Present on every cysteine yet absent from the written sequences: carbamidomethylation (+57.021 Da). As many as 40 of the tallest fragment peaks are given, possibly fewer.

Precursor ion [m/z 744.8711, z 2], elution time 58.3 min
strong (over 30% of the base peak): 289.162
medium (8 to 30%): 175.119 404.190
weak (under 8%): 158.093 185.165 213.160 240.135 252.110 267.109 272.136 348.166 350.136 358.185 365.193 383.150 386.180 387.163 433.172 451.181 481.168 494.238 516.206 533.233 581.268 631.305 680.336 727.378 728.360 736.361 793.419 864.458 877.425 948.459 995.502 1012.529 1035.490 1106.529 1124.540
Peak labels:
175.119	y1
581.268	y5
680.336	y6
793.419	y7
864.458	y8
995.502	y9
1124.540	y10
631.305	y11^2
365.193	b3
494.238	b4
158.093	y1-NH3
1106.529	y10-H2O
348.166	b3-NH3
948.459	b9-NH3
736.361	p-NH3^2
350.136	int YGE
Rank 1: LNHEMALVGYGER
P(correct): 99%
PTMs: none
Molecular formula: C64H101N19O20S
Calculated mass: 1487.7191 Da
Explained intensity: 22%
Bond coverage: 8 of 12
Organism: Bombyx mori
Residues the ladder does not order: L1-N2, G9-E12

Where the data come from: Organism(s): Bombyx mori. Conditions of this sample: material: whole animal; time: pupa, day 3 post-pupation; stage: pupa. The digestion used trypsin. Instrument = Orbitrap Exploris 480; fragmentation = HCD.